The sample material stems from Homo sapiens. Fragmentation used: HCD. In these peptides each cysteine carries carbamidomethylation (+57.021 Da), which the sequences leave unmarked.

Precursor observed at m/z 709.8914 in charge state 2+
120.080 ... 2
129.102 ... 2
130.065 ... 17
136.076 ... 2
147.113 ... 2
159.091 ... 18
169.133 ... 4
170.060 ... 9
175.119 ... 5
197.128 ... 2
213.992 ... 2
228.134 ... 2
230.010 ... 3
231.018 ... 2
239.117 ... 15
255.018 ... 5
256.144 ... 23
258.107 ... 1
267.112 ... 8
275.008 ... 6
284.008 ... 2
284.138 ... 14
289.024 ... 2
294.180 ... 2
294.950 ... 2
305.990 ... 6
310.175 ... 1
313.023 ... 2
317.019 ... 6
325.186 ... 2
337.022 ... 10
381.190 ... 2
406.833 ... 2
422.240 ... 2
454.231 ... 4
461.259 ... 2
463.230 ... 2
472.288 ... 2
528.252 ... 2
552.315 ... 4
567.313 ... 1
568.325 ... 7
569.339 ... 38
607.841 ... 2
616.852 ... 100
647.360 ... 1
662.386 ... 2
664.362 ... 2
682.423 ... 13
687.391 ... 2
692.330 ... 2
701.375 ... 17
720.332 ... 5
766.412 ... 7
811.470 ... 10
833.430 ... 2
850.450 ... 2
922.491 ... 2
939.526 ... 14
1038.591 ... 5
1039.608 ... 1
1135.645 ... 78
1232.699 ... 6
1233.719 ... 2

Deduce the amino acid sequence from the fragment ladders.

With a charge of 2+, the precursor at m/z 709.8914 amounts to 1417.768 Da as a neutral molecule.

y series | from C-terminus | start H2O + H+ (19.018):
y1 175.119: +156.101 = R
y 472.288: +297.169 = an open gap
y 569.339: +97.051 = P
y 682.423: +113.084 = L/I
y 811.470: +129.047 = E
y 939.526: +128.056 = Q
y 1038.591: +99.065 = V
y 1135.645: +97.054 = P
y 1232.699: +97.054 = P
Subtracting the last y ion from MH+: 186.08 = W

b ladder, starting at 1.007 for a proton, read from the N-terminus:
b2 284.138: +283.131 = perhaps P + W (order unknown)
b3 381.190: +97.052 = P
b 850.450: +469.260 = an open gap

Reading, N- to C-terminus: WPPVQELP<297.169>R (unresolved stretches are given as masses). I and L are not distinguished.

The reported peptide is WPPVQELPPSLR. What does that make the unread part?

297.169: PSL, 297.169 by calculation
Whole peptide: calculated 1417.772 Da, measured 1417.768.

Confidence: near certain
Explained peaks:
ion	m/z
y(11)^2	616.85
y(10)	1135.65
y(5)	569.34
a(2)	256.14
imm. W	159.09
parent-NH3^2	701.38
b(2)	284.14
y(8)	939.53
y(6)	682.42
y(7)	811.47
y(10)^2	568.33
y(11)	1232.70
y(1)	175.12
b(6)-NH3	720.33
y(9)	1038.59
int PV-CO	169.13
y(5)-NH3	552.32
int PVQE	454.23
int PVQ	325.19
b(7)	850.45
int PPVQ	422.24
int PV	197.13
int PPV	294.18
b(3)	381.19
int VQ	228.13
y(8)-NH3	922.49
int PPVQEL	664.36
y(4)	472.29
y(11)-H2O^2	607.84
y(8)-H2O^2	461.26
int QE	258.11
int PVQEL	567.31